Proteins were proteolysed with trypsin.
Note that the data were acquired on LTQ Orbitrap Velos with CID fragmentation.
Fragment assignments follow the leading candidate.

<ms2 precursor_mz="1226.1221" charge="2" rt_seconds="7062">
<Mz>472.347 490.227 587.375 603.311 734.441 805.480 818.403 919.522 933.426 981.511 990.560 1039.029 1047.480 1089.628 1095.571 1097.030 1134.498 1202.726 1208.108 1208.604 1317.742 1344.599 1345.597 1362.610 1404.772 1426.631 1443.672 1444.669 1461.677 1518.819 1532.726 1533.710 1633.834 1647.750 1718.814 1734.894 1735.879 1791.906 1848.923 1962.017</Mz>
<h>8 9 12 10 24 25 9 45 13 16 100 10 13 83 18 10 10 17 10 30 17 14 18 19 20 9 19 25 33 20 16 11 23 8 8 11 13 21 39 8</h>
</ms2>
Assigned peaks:
472.347  y4
587.375  y5 +D
734.441  y6 +F
805.480  y7 +A
919.522  y8 +N
990.560  y9 +A
1089.628  y10 +V
1202.726  y11 +I
1317.742  y12 +D
1404.772  y13 +S
1518.819  y14 +N
1633.834  y15 +D
1734.894  y16 +T
1791.906  y17 +G
1848.923  y18 +G
1962.017  y19 +L
981.511  y19^2
1039.029  y20^2 +D
1095.571  y21^2 +L
490.227  b4
603.311  b5 +L
818.403  b8 +GGT
933.426  b9 +D
1047.480  b10 +N
1134.498  b11 +S
1362.610  b13 +DI
1461.677  b14 +V
1532.726  b15 +A
1344.599  b13-H2O
1345.597  b13-NH3
1443.672  b14-H2O
1444.669  b14-NH3
Suggested sequence: NFLDLGGTDNSDIVANAFDLVLK (prob. 99%)
Modifications: none
Molecular formula: C109H171N27O37
Calculated mass: 2450.2329 Da
Error: -1.3 ppm
Explained intensity: 88%
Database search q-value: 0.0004
Neutral mass: 2450.230 Da